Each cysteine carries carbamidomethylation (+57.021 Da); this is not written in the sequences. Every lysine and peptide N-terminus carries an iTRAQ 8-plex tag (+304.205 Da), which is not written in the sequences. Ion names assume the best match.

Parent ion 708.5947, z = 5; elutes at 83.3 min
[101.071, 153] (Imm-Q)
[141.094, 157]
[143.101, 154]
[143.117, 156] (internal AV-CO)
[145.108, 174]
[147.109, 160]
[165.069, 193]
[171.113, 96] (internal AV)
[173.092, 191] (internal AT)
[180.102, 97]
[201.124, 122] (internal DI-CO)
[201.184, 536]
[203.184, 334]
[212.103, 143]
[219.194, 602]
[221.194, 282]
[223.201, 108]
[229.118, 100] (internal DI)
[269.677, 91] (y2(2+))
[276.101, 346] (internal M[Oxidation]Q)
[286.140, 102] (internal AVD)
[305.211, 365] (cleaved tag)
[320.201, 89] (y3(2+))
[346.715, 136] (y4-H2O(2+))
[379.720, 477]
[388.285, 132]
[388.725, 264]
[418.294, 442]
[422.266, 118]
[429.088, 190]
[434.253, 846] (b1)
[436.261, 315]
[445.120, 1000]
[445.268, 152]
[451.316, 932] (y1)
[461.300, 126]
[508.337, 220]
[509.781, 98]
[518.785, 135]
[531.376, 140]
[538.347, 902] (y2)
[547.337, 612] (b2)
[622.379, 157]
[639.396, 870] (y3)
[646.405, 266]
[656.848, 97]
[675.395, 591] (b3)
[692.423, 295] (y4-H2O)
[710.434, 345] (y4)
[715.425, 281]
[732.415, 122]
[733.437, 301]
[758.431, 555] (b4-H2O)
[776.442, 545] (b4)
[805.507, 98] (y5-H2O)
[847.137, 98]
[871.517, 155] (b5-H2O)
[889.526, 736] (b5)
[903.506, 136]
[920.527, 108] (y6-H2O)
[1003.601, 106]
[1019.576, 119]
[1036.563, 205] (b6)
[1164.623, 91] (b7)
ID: EIQTLM[Oxidation]QFGDTEIKATAVDIATSK [probable, 90%]
Modifications: oxidation on M6
Elemental formula: C134[13C]21H260N37[15N]3O50S
Theoretical neutral mass: 3537.9368 Da
Precursor mass error: +0.1 ppm
Intensity explained: 54%
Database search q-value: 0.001
Residues the ladder does not order: F8-I20

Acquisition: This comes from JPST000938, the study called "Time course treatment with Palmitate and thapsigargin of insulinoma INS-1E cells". Species of origin: Rattus rattus. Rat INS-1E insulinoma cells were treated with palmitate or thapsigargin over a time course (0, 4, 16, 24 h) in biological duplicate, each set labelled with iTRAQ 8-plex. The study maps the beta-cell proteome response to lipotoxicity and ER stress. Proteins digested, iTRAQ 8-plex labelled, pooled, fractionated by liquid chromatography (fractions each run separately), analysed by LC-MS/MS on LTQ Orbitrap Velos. Conditions of this sample: material: INS-1E insulinoma cells; strain: INS-1E. Enzymatic digestion was performed using trypsin. Recorded with HCD fragmentation (instrument: LTQ Orbitrap Velos).